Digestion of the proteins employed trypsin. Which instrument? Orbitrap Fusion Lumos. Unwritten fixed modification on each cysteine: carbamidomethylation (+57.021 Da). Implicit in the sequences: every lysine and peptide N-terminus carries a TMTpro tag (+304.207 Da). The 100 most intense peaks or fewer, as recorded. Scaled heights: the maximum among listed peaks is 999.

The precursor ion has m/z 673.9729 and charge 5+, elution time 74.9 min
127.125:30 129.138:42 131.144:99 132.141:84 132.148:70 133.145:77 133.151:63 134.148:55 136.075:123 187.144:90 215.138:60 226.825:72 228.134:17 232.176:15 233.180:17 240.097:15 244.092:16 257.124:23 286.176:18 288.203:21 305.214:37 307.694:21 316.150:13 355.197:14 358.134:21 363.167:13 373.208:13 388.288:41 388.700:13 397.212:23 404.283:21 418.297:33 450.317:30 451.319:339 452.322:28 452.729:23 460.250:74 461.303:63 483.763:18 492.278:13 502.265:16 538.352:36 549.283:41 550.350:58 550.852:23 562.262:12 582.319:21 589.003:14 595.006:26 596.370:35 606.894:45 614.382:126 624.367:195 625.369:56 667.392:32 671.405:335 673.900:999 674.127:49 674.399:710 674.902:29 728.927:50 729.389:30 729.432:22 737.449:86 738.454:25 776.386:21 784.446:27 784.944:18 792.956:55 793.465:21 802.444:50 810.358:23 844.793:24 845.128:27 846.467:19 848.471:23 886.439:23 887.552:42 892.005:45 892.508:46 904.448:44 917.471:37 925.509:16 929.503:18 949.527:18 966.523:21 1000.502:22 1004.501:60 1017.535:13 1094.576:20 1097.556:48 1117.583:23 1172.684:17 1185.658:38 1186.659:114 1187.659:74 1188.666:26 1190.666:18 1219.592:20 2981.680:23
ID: VGYINDQYVLNPTQDELKESK (0.99)
Modifications: only the fixed ones; Chemical formula: C132[13C]21H244N30[15N]6O47; Monoisotopic mass: 3364.8336 Da; Matched intensity: 35%; Cleavages seen: 14 of 20; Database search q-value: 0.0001; Neutral mass: 3364.828 Da
Peak identities: reporter (127.13), reporter (129.14), reporter (131.14), reporter (132.14), reporter (132.15), reporter (133.15), reporter (133.15), reporter (134.15), imm(Y) (136.08), int. IN (228.13), int. DQ (244.09), cleaved tag (305.21), int. NDQ (358.13), b1 (404.28), y1 (451.32), y1+i (452.32), b2 (461.30), y2 (538.35), y4^2 (550.35), y4^2+i (550.85), y10^3 (595.01), a3 (596.37), y5^2 (606.89), b3 (624.37), b3+i (625.37), y3 (667.39), y7^2 (728.93), y7^2+i (729.43), b4 (737.45), b4+i (738.45), y8-NH3^2 (784.45), y8-NH3^2+i (784.94), y8^2 (792.96), y10^2 (892.01), y10^2+i (892.51), b6 (966.52), b7 (1094.58)
Probably co-isolated: GGYFPVPPVDSAQDIR, charge 3, m/z 674.69; its peaks: y2 (288.20), b3 (582.32), b4 (729.39), b6 (925.51), y9 (1000.50), y10 (1097.56)